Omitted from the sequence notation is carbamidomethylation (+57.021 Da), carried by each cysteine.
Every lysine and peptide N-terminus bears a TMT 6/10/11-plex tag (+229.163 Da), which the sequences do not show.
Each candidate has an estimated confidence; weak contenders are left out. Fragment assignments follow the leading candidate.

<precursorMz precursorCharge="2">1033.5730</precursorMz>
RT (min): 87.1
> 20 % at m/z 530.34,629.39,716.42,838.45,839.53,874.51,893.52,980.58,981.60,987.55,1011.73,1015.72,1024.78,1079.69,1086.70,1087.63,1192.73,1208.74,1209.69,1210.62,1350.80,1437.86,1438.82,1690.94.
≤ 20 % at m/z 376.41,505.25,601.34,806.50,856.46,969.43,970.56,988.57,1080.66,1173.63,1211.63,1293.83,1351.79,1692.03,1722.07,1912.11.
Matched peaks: y_1 at 376.41 | y_2 at 505.25 | b_3 at 530.34 | a_4 or y_3-NH3 at 601.34 | b_4 at 629.39 | b_5 at 716.42 | y_5 at 806.50 | b_7-H2O at 856.46 | b_7 at 874.51 | y_6 at 893.52 | y_7 at 980.58 | y_7 M+1 at 981.60 | b_8 at 987.55 | b_8 M+1 at 988.57 | p-H2O²⁺ at 1024.78 | y_8 at 1079.69 | y_8 M+1 at 1080.66 | b_9 at 1086.70 | b_9 M+1 at 1087.63 | b_10 at 1173.63 | y_9 at 1192.73 | y_10 at 1293.83 | y_11 at 1350.80 | y_11 M+1 at 1351.79 | y_12 at 1437.86 | y_12 M+1 at 1438.82 | b_15 at 1690.94 | b_15 M+1 at 1692.03 | y_15 at 1722.07
Proposed peptide: DANVSGTLVSSSTLEK (99%)
Elemental formula: C82[13C]8H154N20[15N]2O32 | Explained intensity: 76% | Bond coverage: 12 of 15 | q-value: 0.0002 | Protein: PRKC apoptosis WT1 regulator protein (PAWR, Q96IZ0) | Species: Homo sapiens | Precursor neutral mass: 2065.131 Da | Order not fixed by the main ion series: A2-N3, S12-L14

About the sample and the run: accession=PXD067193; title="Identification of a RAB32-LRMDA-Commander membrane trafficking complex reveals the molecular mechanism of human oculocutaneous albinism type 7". Taxon: Homo sapiens. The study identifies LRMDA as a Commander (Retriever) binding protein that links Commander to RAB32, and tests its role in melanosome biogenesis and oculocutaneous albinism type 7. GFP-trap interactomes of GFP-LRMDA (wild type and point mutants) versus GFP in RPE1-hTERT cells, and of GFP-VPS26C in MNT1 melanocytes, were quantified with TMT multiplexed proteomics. Conditions of this sample: material: GFP-trap pulldown from cultured cells; treatment: GFP-trap pull-down; method: TMT 10plex, high-pH fractionated, SPS-MS3, Proteome Discoverer result file. The protein sample was treated with trypsin for digestion. Fragmentation = CID. Expect fragment mass errors of up to 0.5 m/z.